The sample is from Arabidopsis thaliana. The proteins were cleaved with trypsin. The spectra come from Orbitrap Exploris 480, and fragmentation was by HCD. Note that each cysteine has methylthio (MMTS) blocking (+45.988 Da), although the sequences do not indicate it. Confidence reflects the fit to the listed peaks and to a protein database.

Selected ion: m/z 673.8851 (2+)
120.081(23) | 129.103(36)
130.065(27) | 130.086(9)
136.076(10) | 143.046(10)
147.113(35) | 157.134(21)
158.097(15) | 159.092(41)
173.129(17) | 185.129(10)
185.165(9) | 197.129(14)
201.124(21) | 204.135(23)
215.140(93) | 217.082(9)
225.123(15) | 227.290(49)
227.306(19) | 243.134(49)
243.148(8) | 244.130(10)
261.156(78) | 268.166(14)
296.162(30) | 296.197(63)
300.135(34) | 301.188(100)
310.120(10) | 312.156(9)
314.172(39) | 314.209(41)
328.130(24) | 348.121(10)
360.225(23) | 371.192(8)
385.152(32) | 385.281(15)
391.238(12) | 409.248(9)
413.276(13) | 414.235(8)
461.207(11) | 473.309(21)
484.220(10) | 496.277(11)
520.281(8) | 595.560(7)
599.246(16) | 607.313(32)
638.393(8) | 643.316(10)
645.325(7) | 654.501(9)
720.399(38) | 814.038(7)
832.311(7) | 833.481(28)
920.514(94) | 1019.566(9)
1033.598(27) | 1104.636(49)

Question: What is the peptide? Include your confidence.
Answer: ELALSLISEMLK
Estimated probability: 0.99

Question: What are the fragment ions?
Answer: {"129.103": "y1-H2O", "130.086": "y1-NH3", "147.113": "y1", "215.140": "a2", "225.123": "b2-H2O", "243.134": "b2", "296.162": "b3-H2O", "296.197": "internal-LSL-H2O", "314.172": "b3", "314.209": "internal-LSL", "348.121": "internal-SEM", "391.238": "y3", "409.248": "b4-H2O", "461.207": "internal-ISEM", "496.277": "b5-H2O", "520.281": "y4", "607.313": "y5", "720.399": "y6", "833.481": "y7", "920.514": "y8", "1033.598": "y9", "1104.636": "y10"}

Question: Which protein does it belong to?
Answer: CLIP-associated protein (CLASP, Q8RWY6), residues 1269 to 1280 (other genes whose proteins hold it: 2).